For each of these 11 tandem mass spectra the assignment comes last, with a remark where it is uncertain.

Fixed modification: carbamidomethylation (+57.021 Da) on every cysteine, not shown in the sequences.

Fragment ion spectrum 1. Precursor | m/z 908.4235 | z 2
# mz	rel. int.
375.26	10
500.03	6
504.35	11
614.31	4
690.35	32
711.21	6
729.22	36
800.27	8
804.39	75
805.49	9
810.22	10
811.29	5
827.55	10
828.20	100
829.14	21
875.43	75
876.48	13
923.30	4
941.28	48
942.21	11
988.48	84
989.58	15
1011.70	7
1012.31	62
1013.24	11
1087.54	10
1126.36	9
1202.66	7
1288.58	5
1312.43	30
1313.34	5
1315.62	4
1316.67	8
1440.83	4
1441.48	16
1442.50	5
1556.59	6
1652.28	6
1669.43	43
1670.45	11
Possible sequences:
1. (fo)-VQDENDVLANWEDIK [90%]
Assigned peaks: [(828.20, "b7"), (988.48, "y8"), (875.43, "y7"), (804.39, "y6"), (1012.31, "b9"), (941.28, "b8"), (1669.43, "b14"), (729.22, "b6"), (690.35, "y5"), (1312.43, "b11"), (829.14, "b7 iso1"), (1441.48, "b12"), (989.58, "y8 iso1"), (876.48, "y7 iso1"), (1013.24, "b9 iso1"), (1670.45, "b14 iso1"), (942.21, "b8 iso1"), (504.35, "y4"), (810.22, "b7-H2O"), (375.26, "y3"), (1087.54, "y9"), (1126.36, "b10"), (805.49, "y6 iso1"), (1316.67, "y11"), (800.27, "a7"), (1202.66, "y10"), (1556.59, "b13"), (711.21, "b6-H2O"), (500.03, "b4"), (1313.34, "b11 iso1"), (1442.50, "b12 iso1"), (614.31, "b5"), (923.30, "b8-H2O")]

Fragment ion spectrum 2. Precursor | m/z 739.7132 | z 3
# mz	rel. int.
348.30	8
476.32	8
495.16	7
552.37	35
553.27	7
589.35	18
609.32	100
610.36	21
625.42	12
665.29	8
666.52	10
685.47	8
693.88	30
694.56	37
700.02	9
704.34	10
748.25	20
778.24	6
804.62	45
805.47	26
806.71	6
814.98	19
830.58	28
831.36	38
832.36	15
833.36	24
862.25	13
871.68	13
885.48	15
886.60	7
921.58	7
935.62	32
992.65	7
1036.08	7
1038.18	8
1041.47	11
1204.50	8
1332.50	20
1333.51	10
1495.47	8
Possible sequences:
1. AAADFLQ(deam)IPLYQYLGGFNSK [85%]
2. AAADFLQIPLYQ(deam)YLGGFNSK [5%]
Assigned peaks, taking the likeliest candidate: [(609.32, "y6"), (804.62, "b14++"), (831.36, "b8"), (552.37, "y5"), (935.62, "b17++"), (693.88, "y12++"), (833.36, "b15++"), (610.36, "y6 iso1"), (1332.50, "b12"), (748.25, "b13++"), (814.98, "y14++"), (589.35, "b6"), (885.48, "y8"), (832.36, "b8 iso1"), (871.68, "y15++"), (862.25, "b16++"), (1041.47, "b10"), (1333.51, "b12 iso1"), (704.34, "y7-H2O"), (1204.50, "b11"), (348.30, "y3"), (1038.18, "y18++"), (476.32, "b5"), (553.27, "y5 iso1"), (1036.08, "b19++"), (886.60, "y8 iso1"), (495.16, "y4"), (992.65, "b18++")]

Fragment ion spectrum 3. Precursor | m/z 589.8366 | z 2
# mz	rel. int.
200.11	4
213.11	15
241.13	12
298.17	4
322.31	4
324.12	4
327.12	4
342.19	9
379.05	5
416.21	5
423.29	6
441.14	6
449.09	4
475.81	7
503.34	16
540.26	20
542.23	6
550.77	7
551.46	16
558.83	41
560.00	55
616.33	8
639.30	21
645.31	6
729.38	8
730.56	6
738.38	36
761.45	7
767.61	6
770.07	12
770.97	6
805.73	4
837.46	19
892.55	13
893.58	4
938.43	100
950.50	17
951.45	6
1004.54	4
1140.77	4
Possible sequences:
1. (+26)-TITVVVETYK [65%]
Assigned peaks: [(938.43, "y8"), (738.38, "y6"), (639.30, "y5"), (540.26, "y4"), (837.46, "y7"), (213.11, "a2"), (241.13, "b2"), (342.19, "b3"), (423.29, "b4-H2O"), (441.14, "b4"), (324.12, "b3-H2O"), (1004.54, "a9")]

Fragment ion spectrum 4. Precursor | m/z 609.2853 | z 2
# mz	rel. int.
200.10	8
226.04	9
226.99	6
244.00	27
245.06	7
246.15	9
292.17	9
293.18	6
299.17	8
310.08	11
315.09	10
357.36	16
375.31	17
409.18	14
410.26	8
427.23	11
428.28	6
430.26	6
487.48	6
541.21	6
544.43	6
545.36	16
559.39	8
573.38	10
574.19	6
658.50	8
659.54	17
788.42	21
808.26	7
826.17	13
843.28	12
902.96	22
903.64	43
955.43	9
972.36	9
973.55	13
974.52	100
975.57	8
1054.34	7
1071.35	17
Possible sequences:
1. DQADENGIQ(deam)VK [80%]
2. DQADEN(deam)GIQVK [15%]
Assigned peaks, taking the likeliest candidate: [(974.52, "y9"), (903.64, "y8"), (244.00, "b2"), (788.42, "y7"), (1071.35, "b10"), (659.54, "y6"), (375.31, "y3"), (545.36, "y5"), (826.17, "b8-NH3"), (843.28, "b8"), (315.09, "b3"), (246.15, "y2"), (226.04, "b2-H2O"), (972.36, "b9"), (955.43, "b9-NH3"), (559.39, "b5"), (975.57, "y9 iso1"), (1054.34, "b10-NH3"), (430.26, "b4"), (541.21, "b5-H2O")]

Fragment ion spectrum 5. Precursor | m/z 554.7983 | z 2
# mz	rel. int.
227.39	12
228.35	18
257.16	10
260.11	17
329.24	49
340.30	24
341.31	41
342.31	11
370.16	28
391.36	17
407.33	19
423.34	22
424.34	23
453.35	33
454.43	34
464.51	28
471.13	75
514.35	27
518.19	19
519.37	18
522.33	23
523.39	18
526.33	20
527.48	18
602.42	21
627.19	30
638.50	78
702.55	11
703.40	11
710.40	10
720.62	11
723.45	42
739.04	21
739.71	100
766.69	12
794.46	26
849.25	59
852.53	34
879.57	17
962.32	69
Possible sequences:
1. (fo)-VEITSSGFIK [90%]
Assigned peaks: [(739.71, "y7"), (638.50, "y6"), (471.13, "b4"), (962.32, "b9"), (849.25, "b8"), (852.53, "y8"), (453.35, "b4-H2O"), (370.16, "b3"), (464.51, "y4"), (407.33, "y3"), (260.11, "y2"), (257.16, "b2")]

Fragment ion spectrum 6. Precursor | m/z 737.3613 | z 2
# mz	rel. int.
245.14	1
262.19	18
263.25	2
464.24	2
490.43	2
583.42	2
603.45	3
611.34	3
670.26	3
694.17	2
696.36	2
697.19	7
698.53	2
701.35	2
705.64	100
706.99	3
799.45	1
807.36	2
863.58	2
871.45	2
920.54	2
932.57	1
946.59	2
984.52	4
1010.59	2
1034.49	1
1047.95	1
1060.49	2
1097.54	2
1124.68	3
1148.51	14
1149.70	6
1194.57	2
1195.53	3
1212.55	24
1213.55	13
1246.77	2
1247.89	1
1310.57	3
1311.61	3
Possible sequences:
1. (+26)-HGENFM(ox)ILLDSR [85%]
Assigned peaks: [(1212.55, "b10"), (262.19, "y2"), (1213.55, "b10 iso1"), (984.52, "b8"), (603.45, "y5"), (611.34, "b5"), (1124.68, "y9"), (1310.57, "y11"), (1195.53, "b10-NH3"), (1311.61, "y11 iso1"), (871.45, "b7"), (1194.57, "b10-H2O"), (698.53, "y6-H2O"), (464.24, "b4")]

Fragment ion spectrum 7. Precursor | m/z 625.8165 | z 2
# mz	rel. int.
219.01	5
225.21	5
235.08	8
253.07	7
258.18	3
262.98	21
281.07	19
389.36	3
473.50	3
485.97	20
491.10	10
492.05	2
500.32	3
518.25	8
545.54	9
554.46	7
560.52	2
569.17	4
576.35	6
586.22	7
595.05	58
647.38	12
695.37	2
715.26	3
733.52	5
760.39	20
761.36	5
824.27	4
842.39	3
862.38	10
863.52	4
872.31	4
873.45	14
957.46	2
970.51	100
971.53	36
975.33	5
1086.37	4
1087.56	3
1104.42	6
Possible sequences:
1. (fo)-DHPLIEELEK [90%]
Assigned peaks: [(970.51, "y8"), (971.53, "y8 iso1"), (262.98, "b2-H2O"), (485.97, "y8++"), (760.39, "y6"), (281.07, "b2"), (873.45, "y7"), (647.38, "y5"), (491.10, "b4"), (862.38, "b7"), (545.54, "y9-H2O++"), (518.25, "y4"), (554.46, "y9++"), (586.22, "b5-H2O"), (253.07, "a2"), (576.35, "a5"), (1104.42, "b9"), (761.36, "y6 iso1"), (975.33, "b8"), (863.52, "b7 iso1"), (389.36, "y3"), (500.32, "y4-H2O"), (258.18, "y2-H2O"), (715.26, "b6-H2O"), (492.05, "b4 iso1"), (957.46, "b8-H2O")]

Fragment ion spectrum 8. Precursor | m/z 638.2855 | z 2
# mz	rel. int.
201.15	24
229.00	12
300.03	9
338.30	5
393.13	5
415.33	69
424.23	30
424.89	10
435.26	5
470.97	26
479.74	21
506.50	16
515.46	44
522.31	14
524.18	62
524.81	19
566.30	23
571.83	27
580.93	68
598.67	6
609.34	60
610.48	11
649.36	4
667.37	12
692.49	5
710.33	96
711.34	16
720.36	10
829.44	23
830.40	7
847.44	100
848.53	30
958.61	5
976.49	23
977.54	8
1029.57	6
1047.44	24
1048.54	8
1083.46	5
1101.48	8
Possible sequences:
1. DIAEHTSSMER [99%]
Assigned peaks: [(847.44, "y7"), (710.33, "y6"), (415.33, "y7-H2O++"), (580.93, "y10++"), (524.18, "y9++"), (609.34, "y5"), (515.46, "y9-H2O++"), (424.23, "y7++"), (848.53, "y7 iso1"), (571.83, "y10-H2O++"), (1047.44, "y9"), (201.15, "a2"), (829.44, "y7-H2O"), (976.49, "y8"), (566.30, "b5"), (479.74, "y8-H2O++"), (711.34, "y6 iso1"), (522.31, "y4"), (667.37, "b6"), (610.48, "y5 iso1"), (1048.54, "y9 iso1"), (977.54, "y8 iso1"), (1101.48, "b10"), (1029.57, "y9-H2O"), (692.49, "y6-H2O"), (958.61, "y8-H2O"), (435.26, "y3"), (1083.46, "b10-H2O"), (649.36, "b6-H2O")]

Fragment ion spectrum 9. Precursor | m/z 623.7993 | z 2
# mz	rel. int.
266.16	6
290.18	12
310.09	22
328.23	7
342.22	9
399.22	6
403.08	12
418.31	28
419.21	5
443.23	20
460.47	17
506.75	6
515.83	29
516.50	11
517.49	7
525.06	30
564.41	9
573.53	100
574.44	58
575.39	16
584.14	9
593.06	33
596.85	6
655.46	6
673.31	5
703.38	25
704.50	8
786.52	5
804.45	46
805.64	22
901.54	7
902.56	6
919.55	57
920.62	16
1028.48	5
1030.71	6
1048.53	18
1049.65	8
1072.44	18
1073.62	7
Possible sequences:
1. TPEDTEGVKN(deam)R [99%]
Assigned peaks: [(573.53, "y10++"), (919.55, "y8"), (804.45, "y7"), (525.06, "y9++"), (515.83, "y9-H2O++"), (418.31, "y3"), (703.38, "y6"), (310.09, "b3-H2O"), (805.64, "y7 iso1"), (443.23, "b4"), (1072.44, "b10"), (1048.53, "y9"), (460.47, "y8++"), (920.62, "y8 iso1"), (403.08, "y7++"), (290.18, "y2"), (564.41, "y10-H2O++"), (1049.65, "y9 iso1"), (704.50, "y6 iso1"), (901.54, "y8-H2O"), (1073.62, "b10 iso1"), (328.23, "b3"), (419.21, "y3 iso1"), (673.31, "b6"), (786.52, "y7-H2O")]

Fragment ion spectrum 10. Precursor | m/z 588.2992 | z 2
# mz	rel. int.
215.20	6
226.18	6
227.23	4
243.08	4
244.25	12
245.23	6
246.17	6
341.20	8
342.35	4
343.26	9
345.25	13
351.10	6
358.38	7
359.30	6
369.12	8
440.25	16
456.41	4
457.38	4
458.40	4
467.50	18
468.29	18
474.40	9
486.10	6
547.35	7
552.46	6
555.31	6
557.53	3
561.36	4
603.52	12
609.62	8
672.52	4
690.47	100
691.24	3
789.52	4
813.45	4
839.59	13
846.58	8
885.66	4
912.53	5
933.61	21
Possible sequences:
1. EISGVSEEVAR [99%]
Assigned peaks: [(690.47, "y6"), (933.61, "y9"), (467.50, "y9++"), (345.25, "y3"), (603.52, "y5"), (474.40, "y4"), (846.58, "y8"), (369.12, "b4-H2O"), (246.17, "y2"), (555.31, "b6-H2O"), (215.20, "a2"), (912.53, "b9-H2O"), (813.45, "b8-H2O"), (789.52, "y7"), (456.41, "y4-H2O"), (243.08, "b2"), (672.52, "y6-H2O")]

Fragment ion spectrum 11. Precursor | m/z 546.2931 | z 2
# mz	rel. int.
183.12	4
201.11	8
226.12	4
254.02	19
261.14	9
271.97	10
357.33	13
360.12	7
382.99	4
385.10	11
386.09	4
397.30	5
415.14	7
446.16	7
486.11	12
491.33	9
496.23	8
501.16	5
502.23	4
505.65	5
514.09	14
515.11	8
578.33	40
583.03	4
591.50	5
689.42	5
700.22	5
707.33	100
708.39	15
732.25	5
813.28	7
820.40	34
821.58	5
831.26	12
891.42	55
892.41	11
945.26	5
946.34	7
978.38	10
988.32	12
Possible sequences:
1. LSAIQ(deam)SMVNK [99%]
Assigned peaks: [(707.33, "y6"), (891.42, "y8"), (578.33, "y5"), (820.40, "y7"), (254.02, "b3-H2O"), (708.39, "y6 iso1"), (514.09, "b5"), (357.33, "a4"), (831.26, "b8"), (385.10, "b4"), (892.41, "y8 iso1"), (978.38, "y9"), (271.97, "b3"), (261.14, "y2"), (491.33, "y4"), (201.11, "b2"), (496.23, "b5-H2O"), (360.12, "y3"), (446.16, "y8++"), (813.28, "b8-H2O"), (821.58, "y7 iso1"), (732.25, "b7"), (689.42, "y6-H2O"), (945.26, "b9"), (183.12, "b2-H2O")]

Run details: The material is from Bacillus subtilis subsp. subtilis str. 168. Peptides were generated by digestion with trypsin. Tandem mass spectra were obtained on Q Exactive Plus. Fragment m/z values are accurate only to about 0.5.